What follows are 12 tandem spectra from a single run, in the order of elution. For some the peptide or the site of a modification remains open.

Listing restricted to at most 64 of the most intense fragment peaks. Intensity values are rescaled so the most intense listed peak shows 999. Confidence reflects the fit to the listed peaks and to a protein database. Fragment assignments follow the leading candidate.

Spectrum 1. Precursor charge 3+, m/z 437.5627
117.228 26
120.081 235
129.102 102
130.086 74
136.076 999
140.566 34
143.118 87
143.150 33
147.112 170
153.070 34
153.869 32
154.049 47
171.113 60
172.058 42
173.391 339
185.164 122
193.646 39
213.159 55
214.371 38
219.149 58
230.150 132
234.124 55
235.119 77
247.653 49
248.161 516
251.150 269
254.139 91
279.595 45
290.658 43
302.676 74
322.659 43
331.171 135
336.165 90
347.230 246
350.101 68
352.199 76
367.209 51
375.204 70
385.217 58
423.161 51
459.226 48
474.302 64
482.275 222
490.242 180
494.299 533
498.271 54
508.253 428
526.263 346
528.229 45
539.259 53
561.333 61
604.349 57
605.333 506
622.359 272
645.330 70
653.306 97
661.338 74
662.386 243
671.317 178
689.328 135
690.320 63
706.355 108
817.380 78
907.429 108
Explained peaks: 120.081 (F immonium) | 129.102 (y1-H2O) | 130.086 (y1-NH3) | 136.076 (Y immonium) | 147.112 (y1) | 230.150 (y2-H2O) | 247.653 (y4++) | 248.161 (y2) | 251.150 (b2) | 302.676 (y5-H2O++) | 336.165 (b6-H2O++) | 347.230 (y3) | 352.199 (b3) | 375.204 (internal QFV) | 494.299 (y4) | 498.271 (a5) | 508.253 (b5-H2O) | 526.263 (b5) | 604.349 (y5-H2O) | 605.333 (y5-NH3) | 622.359 (y5) | 671.317 (b6-H2O) | 689.328 (b6) | 817.380 (b7)
Sequence: LHTSSYQFVTK
Posterior probability: 0.99
Runners-up: n/a

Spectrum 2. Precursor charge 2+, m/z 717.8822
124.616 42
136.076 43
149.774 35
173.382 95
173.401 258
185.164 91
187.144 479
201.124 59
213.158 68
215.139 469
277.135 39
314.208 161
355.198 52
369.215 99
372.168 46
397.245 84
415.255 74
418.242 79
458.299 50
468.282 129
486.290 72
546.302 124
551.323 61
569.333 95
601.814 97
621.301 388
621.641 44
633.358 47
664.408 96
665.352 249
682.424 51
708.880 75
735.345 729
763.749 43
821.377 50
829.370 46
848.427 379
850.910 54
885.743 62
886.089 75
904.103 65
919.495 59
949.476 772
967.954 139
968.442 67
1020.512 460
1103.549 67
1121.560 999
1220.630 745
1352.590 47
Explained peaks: no ion series assigned
Sequence: unidentified

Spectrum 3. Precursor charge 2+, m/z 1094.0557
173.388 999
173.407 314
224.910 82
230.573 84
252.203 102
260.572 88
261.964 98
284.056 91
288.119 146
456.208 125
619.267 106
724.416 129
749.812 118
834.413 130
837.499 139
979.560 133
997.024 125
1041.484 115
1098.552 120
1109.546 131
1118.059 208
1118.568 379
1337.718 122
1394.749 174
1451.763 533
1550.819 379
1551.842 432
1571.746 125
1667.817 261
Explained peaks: 288.119 (b3) | 619.267 (b6-H2O) | 724.416 (y7) | 837.499 (y8) | 979.560 (y10) | 1337.718 (y14) | 1394.749 (y15) | 1451.763 (y16) | 1550.819 (y17)
Sequence: SEAYSVVGGGDSVAALHQAGLAK
Posterior probability: 0.90
Runners-up: n/a

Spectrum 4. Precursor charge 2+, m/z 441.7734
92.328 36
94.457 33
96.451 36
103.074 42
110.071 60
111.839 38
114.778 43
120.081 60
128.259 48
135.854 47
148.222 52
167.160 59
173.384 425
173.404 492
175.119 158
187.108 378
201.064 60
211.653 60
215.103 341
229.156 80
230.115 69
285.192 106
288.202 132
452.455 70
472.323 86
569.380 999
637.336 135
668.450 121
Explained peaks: 175.119 (y1) | 187.108 (a2) | 215.103 (b2) | 285.192 (y5++) | 472.323 (y4) | 569.380 (y5) | 668.450 (y6)
Sequence: DVVPILAR
Posterior probability: 0.80
Runners-up: n/a

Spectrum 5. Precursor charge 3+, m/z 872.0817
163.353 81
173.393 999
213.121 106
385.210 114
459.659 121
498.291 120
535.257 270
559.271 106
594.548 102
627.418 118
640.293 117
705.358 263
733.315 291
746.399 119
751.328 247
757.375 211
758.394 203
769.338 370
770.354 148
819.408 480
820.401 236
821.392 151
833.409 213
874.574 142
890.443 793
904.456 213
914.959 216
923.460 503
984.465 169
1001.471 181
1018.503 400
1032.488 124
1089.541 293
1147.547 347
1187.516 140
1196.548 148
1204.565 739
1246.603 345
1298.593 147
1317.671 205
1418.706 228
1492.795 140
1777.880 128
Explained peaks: 535.257 (y4) | 705.358 (y6) | 751.328 (b8-H2O) | 769.338 (b8) | 819.408 (y7) | 890.443 (y8) | 923.460 (y17++) | 1001.471 (y9-NH3) | 1018.503 (y9) | 1089.541 (y10) | 1196.548 (b12) | 1204.565 (y11) | 1418.706 (y13)
Sequence: LSGSSSSYPTTQTLDAQANGLC(+57.02)LDK
Posterior probability: 0.90
Runners-up: n/a

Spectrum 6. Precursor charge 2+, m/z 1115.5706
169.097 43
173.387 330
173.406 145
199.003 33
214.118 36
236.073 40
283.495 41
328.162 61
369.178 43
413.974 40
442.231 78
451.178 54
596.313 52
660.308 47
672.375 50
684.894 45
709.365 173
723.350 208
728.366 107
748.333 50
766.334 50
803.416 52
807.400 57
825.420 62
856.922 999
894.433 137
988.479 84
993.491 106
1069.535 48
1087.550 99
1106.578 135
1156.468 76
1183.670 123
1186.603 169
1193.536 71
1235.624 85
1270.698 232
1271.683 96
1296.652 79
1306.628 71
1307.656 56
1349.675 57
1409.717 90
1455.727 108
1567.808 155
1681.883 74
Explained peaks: 369.178 (b4-H2O) | 803.416 (y7) | 1106.578 (p-H2O++) | 1296.652 (y11) | 1409.717 (y12) | 1567.808 (y14)
Sequence: VDTAYIGTINEHIIESDALR
Posterior probability: 0.60
Runners-up: n/a

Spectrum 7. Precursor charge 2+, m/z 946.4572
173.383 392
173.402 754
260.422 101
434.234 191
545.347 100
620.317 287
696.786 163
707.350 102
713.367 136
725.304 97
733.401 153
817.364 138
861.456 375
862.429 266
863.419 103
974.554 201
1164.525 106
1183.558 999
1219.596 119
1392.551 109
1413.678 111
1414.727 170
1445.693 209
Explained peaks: no ion series assigned
Sequence: unidentified

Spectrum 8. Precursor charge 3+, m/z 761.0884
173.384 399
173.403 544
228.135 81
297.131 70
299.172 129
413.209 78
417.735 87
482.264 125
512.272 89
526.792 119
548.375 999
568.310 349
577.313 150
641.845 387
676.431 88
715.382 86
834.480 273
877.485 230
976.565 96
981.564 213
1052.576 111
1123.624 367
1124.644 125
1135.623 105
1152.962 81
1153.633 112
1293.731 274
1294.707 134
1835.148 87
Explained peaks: no ion series assigned
Sequence: unassigned

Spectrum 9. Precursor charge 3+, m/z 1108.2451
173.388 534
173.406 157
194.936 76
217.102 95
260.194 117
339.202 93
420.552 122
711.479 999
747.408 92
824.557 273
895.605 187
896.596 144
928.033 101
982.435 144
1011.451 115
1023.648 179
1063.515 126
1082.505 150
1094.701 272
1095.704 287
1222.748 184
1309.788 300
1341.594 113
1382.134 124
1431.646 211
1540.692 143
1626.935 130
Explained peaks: 260.194 (y2) | 339.202 (internal LPQ) | 711.479 (y6) | 824.557 (y7) | 895.605 (y8) | 982.435 (b9) | 1023.648 (y9) | 1094.701 (y10) | 1095.704 (y10 iso1) | 1222.748 (y11) | 1309.788 (y12) | 1341.594 (b12) | 1540.692 (b14) | 1626.935 (y15)
Sequence: AMTTFSSQQVLM(+15.99)QAGVGM(+15.99)LSQAQALPQLILK
Posterior probability: 0.85
Runners-up: AM(+15.99)TTFSSQQVLMQAGVGM(+15.99)LSQAQALPQLILK (0.05)
The peaks do not settle the modification site.

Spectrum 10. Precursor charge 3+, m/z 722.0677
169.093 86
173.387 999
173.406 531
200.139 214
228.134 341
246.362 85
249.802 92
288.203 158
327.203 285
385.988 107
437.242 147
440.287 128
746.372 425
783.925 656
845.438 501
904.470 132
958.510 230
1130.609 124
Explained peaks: 200.139 (a2) | 228.134 (b2) | 288.203 (y2) | 327.203 (b3) | 437.242 (internal PPLE) | 440.287 (b4) | 746.372 (y6) | 783.925 (y14++) | 845.438 (y7) | 1130.609 (y10)
Sequence: NIVIASPPLETALVEVDDIR
Posterior probability: 0.90
Runners-up: n/a

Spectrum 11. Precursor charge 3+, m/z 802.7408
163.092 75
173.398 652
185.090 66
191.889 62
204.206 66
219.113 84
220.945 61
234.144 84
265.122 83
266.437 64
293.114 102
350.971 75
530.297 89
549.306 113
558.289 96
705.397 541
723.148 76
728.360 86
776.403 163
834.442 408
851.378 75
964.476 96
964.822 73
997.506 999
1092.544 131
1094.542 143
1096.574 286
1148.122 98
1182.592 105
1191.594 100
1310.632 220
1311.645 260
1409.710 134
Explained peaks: 219.113 (b2) | 234.144 (y2) | 293.114 (internal YE) | 549.306 (y5) | 558.289 (internal PSPLY) | 705.397 (y7) | 776.403 (b7) | 834.442 (y8) | 964.476 (b9) | 997.506 (y9) | 1094.542 (y20++) | 1096.574 (y10) | 1182.592 (b11) | 1310.632 (b12) | 1311.645 (b12 iso1) | 1409.710 (b13)
Sequence: FAPSPLYTSFAQVYEGVMALSK
Posterior probability: 0.90
Runners-up: n/a

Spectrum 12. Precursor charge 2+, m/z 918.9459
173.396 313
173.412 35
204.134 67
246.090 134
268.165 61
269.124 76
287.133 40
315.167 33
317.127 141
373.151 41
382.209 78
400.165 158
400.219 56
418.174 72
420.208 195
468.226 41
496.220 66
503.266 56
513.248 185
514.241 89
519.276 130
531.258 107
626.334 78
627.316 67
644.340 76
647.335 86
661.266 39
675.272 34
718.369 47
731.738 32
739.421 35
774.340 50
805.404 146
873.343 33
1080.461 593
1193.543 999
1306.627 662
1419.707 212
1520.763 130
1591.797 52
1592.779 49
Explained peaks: no ion series assigned
Sequence: not identified

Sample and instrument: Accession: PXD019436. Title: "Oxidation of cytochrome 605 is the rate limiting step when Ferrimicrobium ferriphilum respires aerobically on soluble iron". The biological source of the sample is Ferrimicrobium acidiphilum DSM 19497. Sample conditions: run type: fraction series; strain: DSM 19497; material: cells; fraction: basic reverse phase fraction 09. Peptides were produced with trypsin as the protease. The peptide ions were fragmented by HCD; the mass spectrometer was Orbitrap Fusion.